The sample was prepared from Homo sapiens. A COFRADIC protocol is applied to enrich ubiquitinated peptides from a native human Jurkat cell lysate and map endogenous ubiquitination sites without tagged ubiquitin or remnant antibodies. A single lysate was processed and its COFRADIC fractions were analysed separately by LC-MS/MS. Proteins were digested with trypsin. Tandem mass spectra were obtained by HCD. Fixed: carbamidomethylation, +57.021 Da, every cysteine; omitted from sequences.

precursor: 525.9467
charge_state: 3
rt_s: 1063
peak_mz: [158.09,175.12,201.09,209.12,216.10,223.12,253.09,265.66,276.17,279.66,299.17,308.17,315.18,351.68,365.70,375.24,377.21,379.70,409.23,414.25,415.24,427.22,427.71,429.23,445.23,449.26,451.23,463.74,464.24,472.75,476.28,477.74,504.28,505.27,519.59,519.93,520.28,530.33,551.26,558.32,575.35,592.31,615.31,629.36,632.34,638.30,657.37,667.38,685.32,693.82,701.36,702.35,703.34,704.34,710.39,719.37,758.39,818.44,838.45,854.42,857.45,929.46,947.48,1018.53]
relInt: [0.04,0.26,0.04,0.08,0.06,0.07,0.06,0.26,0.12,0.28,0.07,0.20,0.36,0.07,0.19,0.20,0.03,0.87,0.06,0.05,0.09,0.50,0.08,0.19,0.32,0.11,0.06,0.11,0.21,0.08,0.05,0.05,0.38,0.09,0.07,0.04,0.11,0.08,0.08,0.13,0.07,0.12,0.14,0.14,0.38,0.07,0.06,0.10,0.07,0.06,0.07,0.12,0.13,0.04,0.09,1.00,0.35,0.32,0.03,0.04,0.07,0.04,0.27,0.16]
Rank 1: (ac)-HKHIAEVSQEVTR (confidence 99%)
Chemical formula: C67H110N22O22; Monoisotopic mass: 1574.8165 Da; Bond coverage: 11 of 12; From protein: Syntaxin-binding protein 1 (STXBP1, P61764); Order taken from the database: H1-K2
Assigned peaks: y6 at 719.37, b6++ at 379.70, b3-H2O at 427.22, y5 at 632.34, y4 at 504.28, b5++ at 315.18, b6 at 758.39, b3 at 445.23, y7 at 818.44, b4++ at 279.66, y8 at 947.48, y1 at 175.12, y3 at 375.24, b2 at 308.17, b7++ at 429.23, y5-NH3 at 615.31, b4 at 558.32, y2 at 276.17, y6-NH3 at 702.35, b8-H2O++ at 463.74, b8++ at 472.75, y6-NH3++ at 351.68, b3++ at 223.12, b12++ at 701.36, b7 at 857.45, int. HIAE at 451.23, int. SQ at 216.10, y1-NH3 at 158.09, int. AE at 201.09